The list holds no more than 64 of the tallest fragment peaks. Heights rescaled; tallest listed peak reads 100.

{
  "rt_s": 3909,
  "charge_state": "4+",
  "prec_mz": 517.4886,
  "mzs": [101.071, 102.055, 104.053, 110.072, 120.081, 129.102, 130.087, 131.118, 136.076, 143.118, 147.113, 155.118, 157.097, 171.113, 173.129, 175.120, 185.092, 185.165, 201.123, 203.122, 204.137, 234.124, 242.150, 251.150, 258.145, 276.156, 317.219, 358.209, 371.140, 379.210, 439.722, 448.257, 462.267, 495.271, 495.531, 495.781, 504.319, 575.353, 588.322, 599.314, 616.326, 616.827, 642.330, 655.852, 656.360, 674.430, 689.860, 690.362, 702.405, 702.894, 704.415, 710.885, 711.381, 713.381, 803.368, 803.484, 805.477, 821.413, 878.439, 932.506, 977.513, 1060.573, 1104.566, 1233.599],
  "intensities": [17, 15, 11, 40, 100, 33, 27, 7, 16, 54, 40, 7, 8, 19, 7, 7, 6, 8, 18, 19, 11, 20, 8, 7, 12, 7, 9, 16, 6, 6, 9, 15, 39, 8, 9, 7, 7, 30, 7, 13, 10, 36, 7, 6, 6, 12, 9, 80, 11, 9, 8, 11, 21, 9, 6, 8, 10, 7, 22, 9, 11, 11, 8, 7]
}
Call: NFGFHRSDDMFAFHGPGK - probable
Calculated monoisotopic mass: 2065.9217 Da
Protein: E3 SUMO-protein ligase RanBP2 (Ranbp2, Q9ERU9)
Organism: Mus musculus
Precursor neutral mass: 2065.925 Da
Order taken from the database: N1-F11, G15-P16
Ions assigned: imm(M) = 104.053, imm(H) = 110.072, imm(F) = 120.081, y1-H2O = 129.102, y1-NH3 = 130.087, y1 = 147.113, y2 = 204.137, a2 = 234.124, y4 = 358.209, y5 = 495.271, y6 = 642.330, y7 = 713.381

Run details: Biological source: Mus musculus. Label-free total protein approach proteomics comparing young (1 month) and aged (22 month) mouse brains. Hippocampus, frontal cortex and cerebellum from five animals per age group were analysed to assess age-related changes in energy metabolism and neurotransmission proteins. Sample conditions: strain: C57BL/10J; extract: SDS lysate, MED FASP LysC and trypsin digest. Cleavage enzyme: trypsin. For these measurements the instrument was Q Exactive HF and fragmentation was done by HCD.